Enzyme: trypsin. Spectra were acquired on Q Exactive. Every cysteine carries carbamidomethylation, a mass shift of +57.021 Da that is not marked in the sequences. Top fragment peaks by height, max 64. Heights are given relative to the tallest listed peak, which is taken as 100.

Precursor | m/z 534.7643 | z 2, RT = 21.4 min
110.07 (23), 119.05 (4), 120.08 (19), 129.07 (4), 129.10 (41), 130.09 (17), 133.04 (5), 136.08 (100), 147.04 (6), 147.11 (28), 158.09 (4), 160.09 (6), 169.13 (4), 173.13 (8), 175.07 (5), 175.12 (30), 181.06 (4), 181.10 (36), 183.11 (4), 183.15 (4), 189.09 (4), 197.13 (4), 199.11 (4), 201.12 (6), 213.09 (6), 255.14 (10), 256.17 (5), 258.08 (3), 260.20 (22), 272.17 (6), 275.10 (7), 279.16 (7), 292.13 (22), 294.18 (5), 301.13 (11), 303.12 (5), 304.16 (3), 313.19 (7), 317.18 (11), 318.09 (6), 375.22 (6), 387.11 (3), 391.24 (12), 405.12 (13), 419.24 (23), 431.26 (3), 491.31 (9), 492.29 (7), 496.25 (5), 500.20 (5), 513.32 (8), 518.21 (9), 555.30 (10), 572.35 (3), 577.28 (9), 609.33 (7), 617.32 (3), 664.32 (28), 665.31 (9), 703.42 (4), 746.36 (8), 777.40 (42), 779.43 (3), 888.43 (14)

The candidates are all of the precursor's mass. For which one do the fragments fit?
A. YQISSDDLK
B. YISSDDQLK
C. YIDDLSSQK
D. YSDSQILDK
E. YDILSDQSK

YQISSDDLK, choice A. b and y ions matched to peaks: 7 for A, 2 for B, 1 for C, 2 for D and 1 for E.

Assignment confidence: secure, 99%
Peak annotations: y1 +K = 147.11, y2 +L = 260.20, y3 +D = 375.22, y5 +SD = 577.28, y6 +S = 664.32, y7 +I = 777.40, b2 +YQ = 292.13, y1-H2O = 129.10, y1-NH3 = 130.09, y8-NH3 = 888.43, b2-NH3 = 275.10, int(SDD) = 318.09, int(SSDD) = 405.12, imm. Y = 136.08